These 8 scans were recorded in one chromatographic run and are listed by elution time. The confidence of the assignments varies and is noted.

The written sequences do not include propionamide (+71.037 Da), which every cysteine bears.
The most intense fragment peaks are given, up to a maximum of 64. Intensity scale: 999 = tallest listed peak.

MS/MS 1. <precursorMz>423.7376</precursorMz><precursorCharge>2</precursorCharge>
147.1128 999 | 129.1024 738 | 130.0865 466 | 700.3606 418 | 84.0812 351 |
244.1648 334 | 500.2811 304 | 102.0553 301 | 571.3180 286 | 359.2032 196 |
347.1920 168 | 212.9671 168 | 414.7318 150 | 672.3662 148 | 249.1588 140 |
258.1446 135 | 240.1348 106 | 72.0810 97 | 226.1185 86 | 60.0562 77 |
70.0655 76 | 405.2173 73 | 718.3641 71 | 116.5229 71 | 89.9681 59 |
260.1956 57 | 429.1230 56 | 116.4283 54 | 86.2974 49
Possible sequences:
- KEKNAEK, 0.70
Precursor neutral mass: 845.461 Da
Fragment ions:
147.1128 999 (y1) | 129.1024 738 (y1-H2O) | 130.0865 466 (y1-NH3) | 700.3606 418 (b6) | 84.0812 351 (immonium K-NH3) |
244.1648 334 (n/a) | 500.2811 304 (b4) | 102.0553 301 (immonium E) | 571.3180 286 (b5) | 359.2032 196 (n/a) |
347.1920 168 (y3) | 212.9671 168 (n/a) | 414.7318 150 (precursor-H2O++) | 672.3662 148 (a6) | 249.1588 140 (n/a) |
258.1446 135 (b2) | 240.1348 106 (b2-H2O) | 72.0810 97 (n/a) | 226.1185 86 (n/a) | 60.0562 77 (n/a) |
70.0655 76 (n/a) | 405.2173 73 (n/a) | 718.3641 71 (y6) | 116.5229 71 (n/a) | 89.9681 59 (n/a) |
260.1956 57 (n/a) | 429.1230 56 (n/a) | 116.4283 54 (n/a) | 86.2974 49 (n/a)

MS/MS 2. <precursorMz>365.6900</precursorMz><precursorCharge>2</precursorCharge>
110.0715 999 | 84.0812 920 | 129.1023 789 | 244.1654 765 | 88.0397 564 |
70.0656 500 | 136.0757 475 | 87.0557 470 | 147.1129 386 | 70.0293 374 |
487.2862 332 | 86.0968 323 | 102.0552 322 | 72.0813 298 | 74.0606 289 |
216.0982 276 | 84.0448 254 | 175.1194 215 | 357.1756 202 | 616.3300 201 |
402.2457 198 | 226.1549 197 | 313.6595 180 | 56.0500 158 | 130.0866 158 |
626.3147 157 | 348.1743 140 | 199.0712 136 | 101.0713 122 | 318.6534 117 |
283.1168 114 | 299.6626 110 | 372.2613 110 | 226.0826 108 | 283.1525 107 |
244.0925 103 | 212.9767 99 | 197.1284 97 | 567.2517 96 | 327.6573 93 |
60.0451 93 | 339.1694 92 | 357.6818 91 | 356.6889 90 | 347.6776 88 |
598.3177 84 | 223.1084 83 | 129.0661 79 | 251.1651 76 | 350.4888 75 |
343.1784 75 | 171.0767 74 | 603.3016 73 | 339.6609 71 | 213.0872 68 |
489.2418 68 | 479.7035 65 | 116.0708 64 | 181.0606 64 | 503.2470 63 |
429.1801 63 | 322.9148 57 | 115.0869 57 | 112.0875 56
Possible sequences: unknown
Precursor neutral mass: 729.365 Da

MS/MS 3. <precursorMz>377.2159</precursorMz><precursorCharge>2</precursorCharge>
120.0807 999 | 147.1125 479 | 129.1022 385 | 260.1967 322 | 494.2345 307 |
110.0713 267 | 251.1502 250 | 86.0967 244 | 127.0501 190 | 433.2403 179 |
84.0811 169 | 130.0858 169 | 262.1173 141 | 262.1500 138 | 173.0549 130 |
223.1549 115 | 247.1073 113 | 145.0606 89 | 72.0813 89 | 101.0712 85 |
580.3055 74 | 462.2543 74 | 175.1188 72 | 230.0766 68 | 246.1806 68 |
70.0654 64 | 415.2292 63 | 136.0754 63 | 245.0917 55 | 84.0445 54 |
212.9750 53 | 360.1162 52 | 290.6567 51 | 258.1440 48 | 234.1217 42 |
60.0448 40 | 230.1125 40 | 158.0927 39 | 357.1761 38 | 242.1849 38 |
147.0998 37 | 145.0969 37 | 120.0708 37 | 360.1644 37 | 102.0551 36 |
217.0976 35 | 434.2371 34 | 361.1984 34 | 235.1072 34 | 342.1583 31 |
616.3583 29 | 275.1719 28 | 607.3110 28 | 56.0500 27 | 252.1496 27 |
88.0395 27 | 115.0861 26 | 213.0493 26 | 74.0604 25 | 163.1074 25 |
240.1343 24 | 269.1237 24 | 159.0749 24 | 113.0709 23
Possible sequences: no confident match
Precursor neutral mass: 752.417 Da

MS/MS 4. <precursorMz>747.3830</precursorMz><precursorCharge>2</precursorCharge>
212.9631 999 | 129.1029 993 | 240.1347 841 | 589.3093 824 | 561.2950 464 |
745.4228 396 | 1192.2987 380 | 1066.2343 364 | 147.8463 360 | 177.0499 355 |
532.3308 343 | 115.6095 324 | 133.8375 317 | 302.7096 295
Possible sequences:
- KYFTCFTFLPR, 0.60
Precursor neutral mass: 1492.751 Da
Fragment ions:
212.9631 999 (n/a) | 129.1029 993 (n/a) | 240.1347 841 (n/a) | 589.3093 824 (n/a) | 561.2950 464 (n/a) |
745.4228 396 (n/a) | 1192.2987 380 (n/a) | 1066.2343 364 (n/a) | 147.8463 360 (n/a) | 177.0499 355 (n/a) |
532.3308 343 (y4) | 115.6095 324 (n/a) | 133.8375 317 (n/a) | 302.7096 295 (n/a)

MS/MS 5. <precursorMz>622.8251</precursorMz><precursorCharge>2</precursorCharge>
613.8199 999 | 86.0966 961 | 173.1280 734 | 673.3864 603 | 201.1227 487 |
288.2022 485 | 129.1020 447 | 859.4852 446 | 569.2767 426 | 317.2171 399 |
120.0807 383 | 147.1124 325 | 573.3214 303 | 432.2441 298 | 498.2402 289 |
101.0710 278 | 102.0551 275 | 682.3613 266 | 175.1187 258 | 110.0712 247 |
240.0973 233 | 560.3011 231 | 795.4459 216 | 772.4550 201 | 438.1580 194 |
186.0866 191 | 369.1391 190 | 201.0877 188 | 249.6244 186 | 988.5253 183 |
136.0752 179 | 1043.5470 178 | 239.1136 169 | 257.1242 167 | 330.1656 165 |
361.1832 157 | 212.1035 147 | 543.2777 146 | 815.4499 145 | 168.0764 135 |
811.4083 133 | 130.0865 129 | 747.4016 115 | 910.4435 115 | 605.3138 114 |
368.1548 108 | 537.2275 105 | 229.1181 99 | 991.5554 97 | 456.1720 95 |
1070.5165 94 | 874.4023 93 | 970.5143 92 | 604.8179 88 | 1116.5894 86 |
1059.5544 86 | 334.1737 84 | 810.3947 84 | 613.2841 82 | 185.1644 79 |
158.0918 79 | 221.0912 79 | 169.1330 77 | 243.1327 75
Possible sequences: no peptide assigned
Precursor neutral mass: 1243.636 Da

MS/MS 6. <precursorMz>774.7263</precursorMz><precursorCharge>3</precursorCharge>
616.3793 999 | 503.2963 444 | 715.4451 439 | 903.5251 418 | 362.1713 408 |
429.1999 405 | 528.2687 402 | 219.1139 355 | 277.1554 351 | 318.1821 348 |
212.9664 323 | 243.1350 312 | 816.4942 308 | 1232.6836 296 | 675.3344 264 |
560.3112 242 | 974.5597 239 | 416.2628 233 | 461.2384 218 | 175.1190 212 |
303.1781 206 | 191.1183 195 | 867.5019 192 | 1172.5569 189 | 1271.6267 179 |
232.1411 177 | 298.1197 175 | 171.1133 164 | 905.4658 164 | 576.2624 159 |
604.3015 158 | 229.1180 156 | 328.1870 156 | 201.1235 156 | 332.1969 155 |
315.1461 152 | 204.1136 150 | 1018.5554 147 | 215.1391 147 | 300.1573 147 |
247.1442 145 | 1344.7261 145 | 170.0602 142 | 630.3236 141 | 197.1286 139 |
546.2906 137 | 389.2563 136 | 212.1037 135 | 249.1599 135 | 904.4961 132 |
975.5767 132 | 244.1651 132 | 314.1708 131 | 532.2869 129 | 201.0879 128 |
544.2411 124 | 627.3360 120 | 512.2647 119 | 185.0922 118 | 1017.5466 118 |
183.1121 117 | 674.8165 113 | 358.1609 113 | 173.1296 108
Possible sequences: unassigned
Precursor neutral mass: 2321.157 Da
Part of the spectrum fits: AFLEVNEEGSEAAASTVISIAGR/3 at m/z 774.39, with y1 175.12; b2 219.11; y2 232.14; y3 303.18; b3 332.20; y4 416.26; b4 461.24; y5 503.30; b5 560.31; y6 616.38; y7 715.45; y8 816.49; y9 903.53; y10 974.56

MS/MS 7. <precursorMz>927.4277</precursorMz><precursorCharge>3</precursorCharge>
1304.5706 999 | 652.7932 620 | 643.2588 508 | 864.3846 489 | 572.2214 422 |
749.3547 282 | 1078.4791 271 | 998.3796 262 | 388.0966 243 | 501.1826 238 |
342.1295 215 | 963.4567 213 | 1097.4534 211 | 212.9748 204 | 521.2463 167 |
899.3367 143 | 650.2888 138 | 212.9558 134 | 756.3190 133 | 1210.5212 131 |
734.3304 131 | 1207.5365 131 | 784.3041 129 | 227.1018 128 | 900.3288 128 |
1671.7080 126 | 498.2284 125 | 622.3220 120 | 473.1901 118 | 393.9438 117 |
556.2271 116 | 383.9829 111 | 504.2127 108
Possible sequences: unassigned
Precursor neutral mass: 2779.261 Da

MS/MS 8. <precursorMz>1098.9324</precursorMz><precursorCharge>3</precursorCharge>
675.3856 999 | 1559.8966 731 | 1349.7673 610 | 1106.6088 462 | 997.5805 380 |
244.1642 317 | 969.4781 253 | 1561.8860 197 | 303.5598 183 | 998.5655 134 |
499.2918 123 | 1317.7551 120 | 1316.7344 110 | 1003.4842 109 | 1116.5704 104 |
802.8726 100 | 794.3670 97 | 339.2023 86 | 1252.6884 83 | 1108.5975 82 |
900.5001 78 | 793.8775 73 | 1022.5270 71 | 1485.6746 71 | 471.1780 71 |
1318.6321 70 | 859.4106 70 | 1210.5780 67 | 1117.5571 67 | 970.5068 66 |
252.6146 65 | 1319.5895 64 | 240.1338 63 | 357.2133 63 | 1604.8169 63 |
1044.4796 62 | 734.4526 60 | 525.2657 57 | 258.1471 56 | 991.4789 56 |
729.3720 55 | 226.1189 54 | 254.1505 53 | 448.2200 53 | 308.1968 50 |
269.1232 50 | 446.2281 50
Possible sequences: unidentified
Precursor neutral mass: 3293.775 Da

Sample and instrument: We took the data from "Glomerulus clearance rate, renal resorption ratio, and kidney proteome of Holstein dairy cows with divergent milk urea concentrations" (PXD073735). The biological material was derived from Bos taurus. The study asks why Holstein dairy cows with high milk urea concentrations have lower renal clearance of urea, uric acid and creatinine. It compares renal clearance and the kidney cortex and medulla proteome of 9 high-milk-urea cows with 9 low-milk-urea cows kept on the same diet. Sample conditions: strain: German Holstein; material: kidney cortex and medulla; medium: total mixed ration, 15% crude protein. Protein cleavage by trypsin. MS used: Q Exactive HF.